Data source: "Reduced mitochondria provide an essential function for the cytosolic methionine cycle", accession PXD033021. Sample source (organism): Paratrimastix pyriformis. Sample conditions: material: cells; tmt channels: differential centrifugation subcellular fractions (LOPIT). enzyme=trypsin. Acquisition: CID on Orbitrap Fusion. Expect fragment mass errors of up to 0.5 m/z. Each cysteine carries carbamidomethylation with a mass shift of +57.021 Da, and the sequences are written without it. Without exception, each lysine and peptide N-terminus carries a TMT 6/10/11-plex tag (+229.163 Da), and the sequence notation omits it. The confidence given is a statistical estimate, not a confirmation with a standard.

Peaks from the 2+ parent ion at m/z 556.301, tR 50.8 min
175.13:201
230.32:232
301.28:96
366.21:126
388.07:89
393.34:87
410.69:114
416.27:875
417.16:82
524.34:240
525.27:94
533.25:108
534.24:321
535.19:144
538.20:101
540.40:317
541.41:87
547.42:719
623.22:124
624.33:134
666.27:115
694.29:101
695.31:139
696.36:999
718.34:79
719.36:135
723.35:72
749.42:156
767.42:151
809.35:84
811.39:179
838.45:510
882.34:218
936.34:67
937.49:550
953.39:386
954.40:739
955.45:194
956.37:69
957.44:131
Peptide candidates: {"ADYSTAVR": "99%"}
Modifications: only the fixed ones; Molecular formula: C45[13C]4H79N12[15N]O16; Monoisotopic mass: 1110.5872 Da; Explained intensity: 51%; Backbone bonds with an ion: 7 of 7; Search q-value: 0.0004; From protein: D-serine dehydratase (PAPYR_1304, A0ABQ8UX33); Residues: 182-189; Observed mass: 1110.587 Da
Assignments: y1 (175.13), y5 (533.25), y6 (696.36), y7 (811.39), b1 (301.28), b2 (416.27), b4 (666.27), b5 (767.42), b6 (838.45), b7 (937.49), b5-18 (749.42), p-18^2+ (547.42), b2 13C (417.16)